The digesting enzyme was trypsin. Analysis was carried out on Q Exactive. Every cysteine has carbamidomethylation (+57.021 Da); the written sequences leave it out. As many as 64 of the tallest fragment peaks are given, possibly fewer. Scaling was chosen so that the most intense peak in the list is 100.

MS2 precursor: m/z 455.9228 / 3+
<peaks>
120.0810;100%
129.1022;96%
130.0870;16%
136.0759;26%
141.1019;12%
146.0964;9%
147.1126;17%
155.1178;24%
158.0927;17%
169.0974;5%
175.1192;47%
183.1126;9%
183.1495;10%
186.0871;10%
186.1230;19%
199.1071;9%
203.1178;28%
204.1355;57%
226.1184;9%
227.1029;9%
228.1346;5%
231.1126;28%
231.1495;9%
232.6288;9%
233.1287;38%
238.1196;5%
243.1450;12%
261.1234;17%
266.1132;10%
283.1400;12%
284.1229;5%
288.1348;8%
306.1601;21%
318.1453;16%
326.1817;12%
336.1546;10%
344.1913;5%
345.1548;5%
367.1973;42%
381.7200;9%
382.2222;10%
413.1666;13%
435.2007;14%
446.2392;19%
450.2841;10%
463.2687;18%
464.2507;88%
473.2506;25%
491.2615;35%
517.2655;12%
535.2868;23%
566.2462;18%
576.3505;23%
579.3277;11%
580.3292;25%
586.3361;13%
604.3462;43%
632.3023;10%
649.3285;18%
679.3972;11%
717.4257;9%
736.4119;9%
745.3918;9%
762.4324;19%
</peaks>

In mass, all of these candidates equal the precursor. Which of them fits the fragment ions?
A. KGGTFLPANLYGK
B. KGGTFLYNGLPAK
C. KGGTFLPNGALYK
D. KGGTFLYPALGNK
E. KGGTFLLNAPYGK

E, i.e. KGGTFLLNAPYGK. The matched b and y ions number 8 for A, 6 for B, 6 for C, 6 for D and 13 for E.

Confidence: 0.99
Peak annotations:
y1	147.1126
y2	204.1355
y3	367.1973
y4	464.2507
y4(2+)	232.6288
y5	535.2868
y6	649.3285
b2	186.1230
b3	243.1450
b4	344.1913
b5	491.2615
b6	604.3462
b7	717.4257
y1-H2O	129.1022
y1-NH3	130.0870
y4-H2O	446.2392
y6-NH3	632.3023
y7-NH3	745.3918
b2-NH3	169.0974
b3-NH3	226.1184
b4-H2O	326.1817
b5-H2O	473.2506
b6-H2O	586.3361
a5	463.2687
a6	576.3505
internal NA-CO	158.0927
internal NA	186.0871
internal LN	228.1346
internal PY-CO	233.1287
internal PY	261.1234
internal NAP	283.1400
internal PYG	318.1453
immonium F	120.0810
immonium Y	136.0759